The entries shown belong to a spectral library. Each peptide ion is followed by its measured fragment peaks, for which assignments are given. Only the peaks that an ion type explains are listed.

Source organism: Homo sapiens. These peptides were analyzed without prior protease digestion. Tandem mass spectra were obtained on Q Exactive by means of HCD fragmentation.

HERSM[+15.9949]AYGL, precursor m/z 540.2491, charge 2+
84.04 152 E-H2O immonium
86.10 888 L/I immonium
102.06 241 E immonium
110.07 646 H immonium
132.10 338 y1
136.08 551 Y immonium
189.12 354 y2
267.11 173 b2
352.19 91 y3
364.66 340 b6++
446.19 477 b7++
474.70 412 b8++
508.25 999 p-CH4SO++
728.31 185 b6
796.37 97 y7-NH3
813.39 101 y7
891.38 131 b7
942.44 115 y8
Estimated probability: 99%

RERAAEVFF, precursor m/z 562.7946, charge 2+
84.04 155 E-H2O immonium
102.06 146 E immonium
120.08 999 F immonium
166.09 290 y1
257.15 214 b4++
286.15 98 b2
313.15 320 y2
357.19 494 b6++
406.72 270 b7++
442.26 121 b3
480.26 533 b8++
554.28 534 p-NH3++
696.34 288 b6-NH3
795.41 426 b7-NH3
839.44 82 y7
942.48 106 b8-NH3
Estimated probability: 99%